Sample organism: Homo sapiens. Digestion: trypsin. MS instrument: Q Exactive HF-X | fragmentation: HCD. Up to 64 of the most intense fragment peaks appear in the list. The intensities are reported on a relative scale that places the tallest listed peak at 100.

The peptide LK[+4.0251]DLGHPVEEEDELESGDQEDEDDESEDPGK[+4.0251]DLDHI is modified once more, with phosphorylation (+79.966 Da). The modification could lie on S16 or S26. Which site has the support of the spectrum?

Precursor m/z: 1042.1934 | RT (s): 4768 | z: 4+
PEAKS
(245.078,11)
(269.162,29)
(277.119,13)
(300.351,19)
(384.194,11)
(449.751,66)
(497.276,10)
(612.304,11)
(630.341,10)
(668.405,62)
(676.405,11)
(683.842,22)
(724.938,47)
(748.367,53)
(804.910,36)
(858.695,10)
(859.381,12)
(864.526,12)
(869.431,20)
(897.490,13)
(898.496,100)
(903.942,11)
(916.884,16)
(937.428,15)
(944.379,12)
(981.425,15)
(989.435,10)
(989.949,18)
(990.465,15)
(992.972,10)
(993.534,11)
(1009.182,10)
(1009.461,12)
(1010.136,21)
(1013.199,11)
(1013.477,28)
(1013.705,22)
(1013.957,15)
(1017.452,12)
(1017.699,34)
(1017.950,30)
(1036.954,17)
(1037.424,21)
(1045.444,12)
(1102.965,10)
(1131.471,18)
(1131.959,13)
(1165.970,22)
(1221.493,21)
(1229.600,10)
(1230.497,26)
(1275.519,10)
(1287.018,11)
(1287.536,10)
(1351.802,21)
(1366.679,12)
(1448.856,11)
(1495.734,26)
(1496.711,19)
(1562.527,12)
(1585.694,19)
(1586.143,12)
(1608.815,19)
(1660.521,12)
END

With the modification on S16 there is a fit to y16²⁺ at 916.884, b17²⁺ at 981.425 and y20²⁺ at 1131.471; with it on S26 there is not. It sits on S16: LK[+4.0251]DLGHPVEEEDELES[+79.9663]GDQEDEDDESEDPGK[+4.0251]DLDHI.

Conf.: 99%
Annotation: 898.496 [y8], 449.751 [y8²⁺], 668.405 [b6], 748.367 [b13²⁺], 804.910 [b14²⁺], 1017.699 [prec-H3PO4⁴⁺], 1017.950 [prec-H3PO4⁴⁺ 13C], 269.162 [y2], 1495.734 [b13], 1230.497 [y22-H3PO4²⁺], 683.842 [b12²⁺], 1165.970 [y21-H3PO4²⁺], 869.431 [b15²⁺], 1608.815 [b14], 989.949 [b18-H3PO4²⁺], 1131.471 [y20²⁺], 916.884 [y16²⁺], 981.425 [b17²⁺], 1045.444 [y18²⁺], 864.526 [b8], 859.381 [y15²⁺], 1366.679 [b12], 1287.018 [y23-H3PO4²⁺], 384.194 [y3], 612.304 [y5], 245.078 [ED internal], 903.942 [b16-H3PO4²⁺], 497.276 [y4], 1229.600 [y11], 1102.965 [b19²⁺], 630.341 [PGK[+4.0251]DLD internal]